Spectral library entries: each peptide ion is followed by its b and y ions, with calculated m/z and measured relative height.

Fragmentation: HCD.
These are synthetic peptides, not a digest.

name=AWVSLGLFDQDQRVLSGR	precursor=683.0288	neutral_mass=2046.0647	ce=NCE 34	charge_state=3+
ProductMz     Abund Annotation
=============================
  175.119      2124       y1+
  232.140       376       y2+
  258.124      7480       b2+
  319.172       497       y3+
  357.192       399       b3+
  408.246      4001      y7++
  432.257       538       y4+
  444.224       298       b4+
  529.789      3884      y9++
  531.325       380       y5+
  587.302       652     y10++
  660.836      1706     y11++
  717.378      1865     y12++
  745.889      8783     y13++
  802.431      2824     y14++
  815.485      1192       y7+
  845.947      9999     y15++
  895.481      7089     y16++
  930.512       289       y8+

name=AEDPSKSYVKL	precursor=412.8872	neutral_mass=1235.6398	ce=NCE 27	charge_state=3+
ProductMz     Abund Annotation
=============================
  132.102      4665       y1+
  201.087      4758       b2+
  260.197      2291       y2+
  316.114      1327       b3+
  412.747      2571      y7++
  461.274      9999      y8++
  518.787      5815      y9++
  583.309      2270     y10++
  609.361      1301       y5+
  737.456       934       y6+
  824.488      1279       y7+

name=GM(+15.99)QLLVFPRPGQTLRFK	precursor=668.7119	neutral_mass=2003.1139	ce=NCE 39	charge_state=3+
ProductMz     Abund Annotation
=============================
  147.113      6410       y1+
  205.064      5576       b2+
  294.181      1974       y2+
  333.123      6293       b3+
  446.207      1440       b4+
  473.777      1527      y8++
  600.354      4594     y10++
  658.359       705       b6+
  673.888      5497     y11++
  723.422      9491     y12++
  779.964      9999     y13++
  836.506      6879     y14++
  900.536      3415     y15++
  929.511      1714     b16++
  946.547      6503       y8+

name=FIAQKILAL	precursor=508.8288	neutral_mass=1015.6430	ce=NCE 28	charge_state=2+
ProductMz     Abund Annotation
=============================
  132.102      1571       y1+
  203.139      1826       y2+
  261.160      3737       b2+
  316.223       129       y3+
  332.197       525       b3+
  378.753       231      y7++
  435.295       260      y8++
  460.255       217       b4+
  557.402      1301       y5+
  588.350       325       b5+
  685.461      1318       y6+
  701.434      1116       b6+
  756.498      9999       y7+
  814.519      1426       b7+
  869.582       430       y8+
  885.556       943       b8+

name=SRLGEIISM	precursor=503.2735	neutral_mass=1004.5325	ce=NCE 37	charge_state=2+
ProductMz     Abund Annotation
=============================
  150.058      6459       y1+
  237.090      6620       y2+
  244.140       380       b2+
  272.148        84      b5++
  328.690        66      b6++
  350.174        68       y3+
  357.224        99       b3+
  414.246       275       b4+
  428.748        72      b8++
  543.289      9999       b5+
  656.373      8485       b6+
  769.457      2859       b7+
  856.489       674       b8+

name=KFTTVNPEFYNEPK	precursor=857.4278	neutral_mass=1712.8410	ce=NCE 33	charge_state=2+
ProductMz     Abund Annotation
=============================
  147.113      1715       y1+
  244.166      9999       y2+
  276.171      2248       b2+
  377.218       738       b3+
  487.251      1768       y4+
  577.334      2465       b5+
  650.314      2274       y5+
  691.377      2137       b6+
  797.383      2909       y6+
  917.473      1170       b8+
  926.425       412       y7+
 1023.478      8694       y8+
 1064.541       693       b9+
 1137.521      5652       y9+
 1236.589      1552      y10+
 1337.637       688      y11+
 1438.685      2104      y12+

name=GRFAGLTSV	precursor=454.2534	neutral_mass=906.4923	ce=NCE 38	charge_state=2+
ProductMz     Abund Annotation
=============================
  118.086      9999       y1+
  205.118      9428       y2+
  214.130      1296       b2+
  352.198       643      b7++
  432.235       859       b4+
  489.257      8041       b5+
  602.341      4855       b6+
  703.389      1216       b7+
  790.421       763       b8+

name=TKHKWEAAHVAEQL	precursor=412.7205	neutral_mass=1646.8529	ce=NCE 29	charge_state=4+
ProductMz     Abund Annotation
=============================
  132.102      1659       y1+
  230.150      1211       b2+
  248.156       244      b4++
  341.195       192      b5++
  363.858      1485     b9+++
  367.209       289       b3+
  396.881      1384    b10+++
  405.716       438      b6++
  420.560      2937    b11+++
  463.574      2199    b12+++
  476.754       264      b8++
  495.304       262       b4+
  506.260       475    b13+++
  516.276       320    y13+++
  545.283      9999      b9++
  559.309       113       y5+
  594.817      1966     b10++
  630.336      1642     b11++
  694.857      1345     b12++
  696.367       144       y6+
  952.500       196       b8+

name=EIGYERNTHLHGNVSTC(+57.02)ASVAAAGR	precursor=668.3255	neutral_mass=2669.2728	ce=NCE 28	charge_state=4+
ProductMz     Abund Annotation
=============================
  175.119       204       y1+
  223.130       142      y5++
  232.140       576       y2+
  272.664       283      y6++
  303.178      1241       y3+
  316.180       232      y7++
  374.215      4062       y4+
  431.706       338      b7++
  431.714       338      y9++
  445.252      9999       y5+
  507.911       126    b13+++
  540.934       348    b14+++
  544.320      2629       y6+
  550.760       159      b9++
  569.945       457    b15+++
  569.950       457    y17+++
  603.627       392    b16+++
  603.632       392    y18+++
  631.352      3986       y7+
  641.646       371    y19+++
  656.971       316    b17+++
  675.831       232     b11++
  702.389      1809       y8+
  709.661       858    b19+++
  736.694       399    y21+++
  761.363       808     b13++
  766.362       197    b21+++
  810.898      1337     b14++
  854.414      1111     b15++
  854.421      1111     y17++
  862.420       575       y9+
  904.937      1227     b16++
  904.945      1227     y18++
  984.953       806     b17++
 1020.471      1077     b18++
 1063.987       893     b19++
 1100.512       303       b9+

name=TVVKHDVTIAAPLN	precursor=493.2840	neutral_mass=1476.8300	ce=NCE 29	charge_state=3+
ProductMz     Abund Annotation
=============================
  133.061      9999       y1+
  201.123      1360       b2+
  246.145       239       y2+
  343.198       917       y3+
  440.748       692      b8++
  497.290       975      b9++
  532.809      2763     b10++
  568.327      2820     b11++
  616.854       936     b12++
  880.489       428       b8+
 1135.647       835      b11+

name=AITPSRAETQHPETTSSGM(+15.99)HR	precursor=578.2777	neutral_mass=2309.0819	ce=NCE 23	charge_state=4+
ProductMz     Abund Annotation
=============================
  185.128      1122       b2+
  286.176       482       b3+
  302.137        73      y5++
  345.653        73      y6++
  419.188        65    y11+++
  495.556        51    y13+++
  516.235       112       y4+
  559.748       710     y10++
  596.807       209     b11++
  603.267       131       y5+
  628.278        84     y11++
  675.645      3596    y18+++
  690.299        78       y6+
  709.328      9999    y19+++
  747.022       303    y20+++
  810.902        89     b15++
  854.418        96     b16++
  892.394        78       y8+
 1055.548        72      b10+
 1118.490        56      y10+